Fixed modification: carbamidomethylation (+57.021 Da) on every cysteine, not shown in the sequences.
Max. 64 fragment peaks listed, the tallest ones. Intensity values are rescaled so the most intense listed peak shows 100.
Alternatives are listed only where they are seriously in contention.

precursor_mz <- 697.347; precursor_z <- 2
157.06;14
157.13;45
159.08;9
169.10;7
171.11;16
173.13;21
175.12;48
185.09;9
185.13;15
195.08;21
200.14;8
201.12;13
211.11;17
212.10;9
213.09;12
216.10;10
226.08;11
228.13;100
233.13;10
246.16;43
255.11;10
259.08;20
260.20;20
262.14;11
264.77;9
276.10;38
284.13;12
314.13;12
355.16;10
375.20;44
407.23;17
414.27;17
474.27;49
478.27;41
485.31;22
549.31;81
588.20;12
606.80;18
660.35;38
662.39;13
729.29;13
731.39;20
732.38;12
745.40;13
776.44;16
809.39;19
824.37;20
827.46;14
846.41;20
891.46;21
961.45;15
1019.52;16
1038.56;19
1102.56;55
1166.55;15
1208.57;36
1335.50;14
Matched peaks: 200.14 a2, 211.11 b2-NH3, 228.13 b2, 260.20 y2, 407.23 y3, 414.27 y4-CH4SO, 478.27 y4, 485.31 y5-CH4SO, 549.31 y5, 662.39 y6, 776.44 y7, 827.46 y8-CH4SO, 891.46 y8, 1019.52 y9, 1102.56 y10-CH4SO, 1166.55 y10
Proposed sequence: VQM(ox)QDNIAAM(ox)LK
Posterior probability: 99%
PTMs: oxidation on M3 and oxidation on M10; Elemental formula: C57H100N16O20S2; Intensity explained: 37%; Bond coverage: 9 of 11; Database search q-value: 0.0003; Source protein: Synaptobrevin (THAPSDRAFT_263742, B8C8V5); Measured neutral mass: 1392.679 Da; Order not shown by the fragments: V1-Q2, L11-K12

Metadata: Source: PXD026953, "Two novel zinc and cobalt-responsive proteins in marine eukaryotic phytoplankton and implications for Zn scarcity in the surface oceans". The sample: organism: Thalassiosira pseudonana; strain: CCMP1335; material: whole cells; treatment: cobalt added (no zinc); time: log phase; medium: EDTA-buffered trace metal seawater medium. Protease: trypsin. Acquisition was done on Q Exactive.